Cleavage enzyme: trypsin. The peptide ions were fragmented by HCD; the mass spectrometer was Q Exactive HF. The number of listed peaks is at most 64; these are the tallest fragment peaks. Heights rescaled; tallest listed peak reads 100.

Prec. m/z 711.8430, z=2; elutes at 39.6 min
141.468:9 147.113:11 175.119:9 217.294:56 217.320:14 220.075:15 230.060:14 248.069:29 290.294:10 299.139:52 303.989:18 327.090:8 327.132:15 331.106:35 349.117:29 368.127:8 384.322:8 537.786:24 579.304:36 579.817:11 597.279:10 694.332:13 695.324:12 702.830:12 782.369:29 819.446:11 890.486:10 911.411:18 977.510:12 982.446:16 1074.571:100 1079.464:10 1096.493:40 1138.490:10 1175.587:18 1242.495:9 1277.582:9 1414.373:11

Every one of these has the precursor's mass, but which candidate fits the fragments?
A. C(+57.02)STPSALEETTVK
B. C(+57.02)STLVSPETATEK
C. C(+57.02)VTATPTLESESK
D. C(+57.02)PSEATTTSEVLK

A fits best.

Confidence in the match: near certain
Peak annotations:
mz,ion
147.11,y_1
220.08,a_2
230.06,b_2-H2O
248.07,b_2
331.11,b_3-H2O
349.12,b_3
537.79,y_10++
579.30,y_11-H2O++
702.83,precursor-H2O++
819.45,y_7
890.49,y_8
977.51,y_9
1074.57,y_10
Probably co-isolated: YYNAESYEVER, 2+, precursor 711.81. Ions: y_1 175.12, b_2 327.13, y_6 782.37, y_7 911.41, y_8 982.45, y_9 1096.49